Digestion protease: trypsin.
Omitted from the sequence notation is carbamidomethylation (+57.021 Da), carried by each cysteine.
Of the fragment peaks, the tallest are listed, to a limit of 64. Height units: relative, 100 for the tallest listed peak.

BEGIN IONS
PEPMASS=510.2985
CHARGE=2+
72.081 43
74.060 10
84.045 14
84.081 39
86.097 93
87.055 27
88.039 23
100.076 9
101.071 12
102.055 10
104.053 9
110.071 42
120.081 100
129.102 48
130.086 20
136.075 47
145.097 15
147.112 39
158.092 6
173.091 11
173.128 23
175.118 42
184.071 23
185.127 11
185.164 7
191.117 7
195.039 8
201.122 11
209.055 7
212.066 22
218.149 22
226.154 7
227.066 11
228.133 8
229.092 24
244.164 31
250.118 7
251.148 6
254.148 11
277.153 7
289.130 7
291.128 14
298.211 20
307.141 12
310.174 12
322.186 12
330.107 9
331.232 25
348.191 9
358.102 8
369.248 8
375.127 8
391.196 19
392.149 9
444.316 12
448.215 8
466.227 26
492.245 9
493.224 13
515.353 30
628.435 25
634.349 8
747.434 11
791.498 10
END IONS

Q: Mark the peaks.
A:
- 86.10: imm(L/I)
- 129.10: y1-18
- 136.08: imm(Y)
- 84.08: imm(K-17)
- 147.11: y1
- 515.35: y5
- 87.06: a1
- 628.44: y6
- 331.23: y3
- 229.09: b2
- 212.07: b2-17
- 218.15: y2
- 298.21: internal LAI
- 130.09: y1-17
- 391.20: internal NYL
- 444.32: y4
- 201.12: y2-17
- 791.50: y7
- 348.19: internal YLA
- 375.13: b3-17
- 369.25: internal AILA

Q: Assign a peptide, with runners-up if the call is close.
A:
1) NNYLAILAK (confidence 0.99)

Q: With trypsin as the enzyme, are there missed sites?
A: No.

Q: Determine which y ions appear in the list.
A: y1, y2, y3, y4, y5, y6 and y7.